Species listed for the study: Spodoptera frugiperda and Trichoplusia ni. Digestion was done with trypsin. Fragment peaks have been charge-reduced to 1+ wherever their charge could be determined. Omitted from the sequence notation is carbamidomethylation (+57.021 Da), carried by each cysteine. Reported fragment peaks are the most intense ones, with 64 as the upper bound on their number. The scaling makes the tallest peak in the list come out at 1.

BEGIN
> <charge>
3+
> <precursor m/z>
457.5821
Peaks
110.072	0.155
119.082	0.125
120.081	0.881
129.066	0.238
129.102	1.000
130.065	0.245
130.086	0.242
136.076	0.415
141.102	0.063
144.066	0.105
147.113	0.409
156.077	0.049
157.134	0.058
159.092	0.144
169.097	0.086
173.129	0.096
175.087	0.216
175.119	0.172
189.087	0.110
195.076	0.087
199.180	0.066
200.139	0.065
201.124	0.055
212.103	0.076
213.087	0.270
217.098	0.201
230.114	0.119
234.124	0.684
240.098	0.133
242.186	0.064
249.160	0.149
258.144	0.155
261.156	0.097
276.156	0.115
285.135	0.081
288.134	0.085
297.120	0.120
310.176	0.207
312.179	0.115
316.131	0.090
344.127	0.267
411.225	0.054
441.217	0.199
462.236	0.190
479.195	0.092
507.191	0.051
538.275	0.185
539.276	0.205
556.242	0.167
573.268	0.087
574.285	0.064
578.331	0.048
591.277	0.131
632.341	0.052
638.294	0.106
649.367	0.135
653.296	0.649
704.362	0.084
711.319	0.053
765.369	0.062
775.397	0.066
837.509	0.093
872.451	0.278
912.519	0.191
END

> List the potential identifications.
EQLKPALEWEK
P(correct): 0.99

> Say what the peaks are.
y1-18 129.102; y1-17 130.086; y1 147.113; Imm-W 159.092; a2 230.114; b2-18 240.098; y2-18 258.144; y2 276.156; PALE internal 411.225; y3 462.236; y4-18 573.268; b5-18 578.331; y4 591.277; b6-18 649.367; y5 704.362; y6 775.397; y7 872.451